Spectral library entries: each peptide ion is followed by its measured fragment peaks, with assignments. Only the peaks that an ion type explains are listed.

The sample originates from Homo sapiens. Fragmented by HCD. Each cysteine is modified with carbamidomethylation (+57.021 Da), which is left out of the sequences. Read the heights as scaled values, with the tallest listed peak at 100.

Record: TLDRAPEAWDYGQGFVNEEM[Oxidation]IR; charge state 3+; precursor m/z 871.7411
120.081	20	Imm-F
136.076	66	Imm-Y
159.092	36	Imm-W
175.119	39	y1
557.306	18	b5
743.368	49	y6-CH4SO
783.403	39	b7
807.367	56	y6
842.438	45	y7-CH4SO
854.439	26	b8
895.420	22	b16-NH3^2
906.435	46	y7
989.513	21	y8-CH4SO
1012.526	21	a9
1040.527	19	b9
1046.527	55	y9-CH4SO
1053.516	17	y8
1110.528	46	y9
1155.543	100	b10
1318.629	17	b11
1375.638	19	b12
Probability correct: 99%

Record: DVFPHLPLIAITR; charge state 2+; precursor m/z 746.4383
110.072	9	Imm-H
120.081	26	Imm-F
175.119	4	y1
187.108	11	a2
207.125	8	int. PH-CO
215.103	17	b2
223.156	4	int. HL-CO
235.119	51	int. PH
251.150	10	int. HL
348.203	13	int. PHL
362.172	3	b3
460.286	3	y4
495.269	2	int. FPHL
517.329	11	y9^2
565.856	35	y10^2
568.287	4	a5
596.281	10	b5
639.394	6	y11^2
681.374	7	a6
709.368	8	b6
783.508	100	y7
896.595	27	y8
1033.655	14	y9
1130.705	27	y10
Probability correct: 99%

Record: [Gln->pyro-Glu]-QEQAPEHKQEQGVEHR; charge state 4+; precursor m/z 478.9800
101.071	68	Imm-Q
102.055	28	Imm-E
110.072	78	Imm-H
175.119	62	y1
199.107	35	int. PE-CO
213.087	38	a2
227.102	25	int. PE
241.080	77	b2
312.180	72	y2
369.140	100	b3
416.546	22	y10^3
441.221	54	y3
491.912	84	y12^3
492.247	84	y12^3 13C
515.591	37	y13^3
597.312	61	y5
624.315	65	y10^2
688.836	28	y11^2
737.366	23	y12^2
737.862	23	y12^2 13C
Probability correct: 99%

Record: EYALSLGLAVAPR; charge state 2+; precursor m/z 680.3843
136.075	27	Imm-Y
173.128	10	int. LS-CO
175.119	22	y1
201.123	11	int. LS
235.107	9	int. YA
255.144	17	y2-NH3
265.117	58	a2
272.172	23	y2
275.102	13	b2-H2O
293.112	42	b2
343.207	31	y3
346.138	29	b3-H2O
364.150	30	b3
442.275	20	y4
513.312	32	y5
546.258	10	b5-H2O
626.398	19	y6
683.417	100	y7
796.502	41	y8
883.533	98	y9
996.615	32	y10
1067.657	28	y11
Probability correct: 99%

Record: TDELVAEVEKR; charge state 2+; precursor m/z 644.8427
143.118	19	int. VA-CO
158.093	9	y1-NH3
171.113	6	int. VA
175.120	24	y1
189.088	9	a2
215.140	8	int. EL-CO
217.083	48	b2
243.134	14	int. EL
245.078	9	int. DE
303.215	30	y2
328.116	7	b3-H2O
346.126	42	b3
358.162	7	int. DEL
431.217	4	a4
441.200	6	b4-H2O
459.211	19	b4
527.799	7	y9-H2O^2
531.327	21	y4
642.358	3	y5-H2O
660.370	17	y5
714.382	3	y6-NH3
731.407	100	y6
830.476	58	y7
943.559	18	y8
1072.601	7	y9
Probability correct: 99%

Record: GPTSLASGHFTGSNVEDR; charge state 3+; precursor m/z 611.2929
110.072	18	Imm-H
120.081	14	Imm-F
127.087	55	a2
155.082	47	b2
175.119	30	y1
238.121	11	b3-H2O
256.130	29	b3
282.121	10	int. SGH
290.146	22	y2
325.154	19	b4-H2O
353.157	16	int. ASGH
419.186	16	y3
438.241	11	b5-H2O
581.269	28	y10^2
653.297	43	y12^2
679.808	20	y13-H2O^2
688.815	100	y13^2
719.340	13	y6
745.354	45	y14^2
745.859	46	y14^2 13C
776.354	56	y7
779.875	12	y15-H2O^2
788.873	94	y15^2
830.398	13	y16-H2O^2
839.398	72	y16^2
877.403	89	y8
1024.473	62	y9
Probability correct: 99%